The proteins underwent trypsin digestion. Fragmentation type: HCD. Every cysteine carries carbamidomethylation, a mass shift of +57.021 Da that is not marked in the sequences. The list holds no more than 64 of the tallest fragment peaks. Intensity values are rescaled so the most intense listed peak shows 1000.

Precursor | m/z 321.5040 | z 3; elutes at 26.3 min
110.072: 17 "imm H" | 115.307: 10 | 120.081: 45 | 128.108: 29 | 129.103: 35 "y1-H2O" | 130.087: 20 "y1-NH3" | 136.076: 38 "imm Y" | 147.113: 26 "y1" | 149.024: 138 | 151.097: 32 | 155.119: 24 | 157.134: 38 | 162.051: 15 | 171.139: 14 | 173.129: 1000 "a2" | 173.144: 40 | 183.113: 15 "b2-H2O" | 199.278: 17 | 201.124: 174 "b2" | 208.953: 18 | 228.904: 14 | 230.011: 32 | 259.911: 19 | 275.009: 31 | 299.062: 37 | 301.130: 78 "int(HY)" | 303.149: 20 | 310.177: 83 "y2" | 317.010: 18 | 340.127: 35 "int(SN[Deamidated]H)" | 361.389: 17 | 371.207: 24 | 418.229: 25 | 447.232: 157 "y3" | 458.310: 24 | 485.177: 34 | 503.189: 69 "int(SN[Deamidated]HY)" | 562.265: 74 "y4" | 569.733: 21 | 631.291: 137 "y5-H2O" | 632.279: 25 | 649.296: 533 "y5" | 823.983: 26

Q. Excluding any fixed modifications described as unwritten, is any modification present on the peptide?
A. Yes, it bears deamidation on N5.

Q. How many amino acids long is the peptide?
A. Residue count: 8.

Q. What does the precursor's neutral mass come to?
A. The m/z less the proton mass (1.00728), all multiplied by 3, is 961.490 Da.

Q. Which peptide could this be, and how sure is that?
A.
1. ISLSN[Deamidated]HYK | 99%

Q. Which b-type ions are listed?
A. b2.

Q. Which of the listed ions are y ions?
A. y1, y2, y3, y4 and y5.

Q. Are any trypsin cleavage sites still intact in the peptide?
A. None were missed.